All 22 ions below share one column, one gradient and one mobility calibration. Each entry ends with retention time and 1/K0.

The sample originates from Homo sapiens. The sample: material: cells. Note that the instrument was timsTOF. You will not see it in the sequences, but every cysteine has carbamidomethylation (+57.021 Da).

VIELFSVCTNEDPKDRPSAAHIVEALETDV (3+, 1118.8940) RT 79.2 min; 1/K0 = 1.151
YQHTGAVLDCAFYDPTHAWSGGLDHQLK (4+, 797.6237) RT 56.8 min; 1/K0 = 1.024
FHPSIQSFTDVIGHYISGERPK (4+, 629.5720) RT 71.5 min; 1/K0 = 0.899
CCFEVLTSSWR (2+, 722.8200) RT 58.2 min; 1/K0 = 0.989
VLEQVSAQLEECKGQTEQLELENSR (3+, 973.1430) RT 47.8 min; 1/K0 = 1.028
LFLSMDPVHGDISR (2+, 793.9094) RT 54.1 min; 1/K0 = 1.089
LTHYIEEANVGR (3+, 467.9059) RT 20.1 min; 1/K0 = 0.799
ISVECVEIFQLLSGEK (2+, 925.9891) RT 84.5 min; 1/K0 = 1.127
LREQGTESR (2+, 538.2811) RT 6.3 min; 1/K0 = 0.877
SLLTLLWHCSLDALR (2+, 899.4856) RT 86.4 min; 1/K0 = 1.178
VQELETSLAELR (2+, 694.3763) RT 50.0 min; 1/K0 = 1.012
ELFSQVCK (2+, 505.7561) RT 28.4 min; 1/K0 = 0.839
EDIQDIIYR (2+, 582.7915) RT 58.7 min; 1/K0 = 0.914
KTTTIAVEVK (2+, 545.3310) RT 15.7 min; 1/K0 = 0.900
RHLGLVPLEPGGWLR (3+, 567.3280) RT 57.8 min; 1/K0 = 0.815
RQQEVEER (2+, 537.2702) RT 5.4 min; 1/K0 = 0.860
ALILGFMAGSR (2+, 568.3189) RT 66.4 min; 1/K0 = 0.915
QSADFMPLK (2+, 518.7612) RT 39.0 min; 1/K0 = 0.826
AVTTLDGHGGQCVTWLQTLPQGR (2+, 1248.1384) RT 55.8 min; 1/K0 = 1.319
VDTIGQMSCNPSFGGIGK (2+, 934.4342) RT 47.9 min; 1/K0 = 1.136
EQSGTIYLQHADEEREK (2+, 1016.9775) RT 16.1 min; 1/K0 = 1.203
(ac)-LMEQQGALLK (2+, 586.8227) RT 32.1 min; 1/K0 = 0.932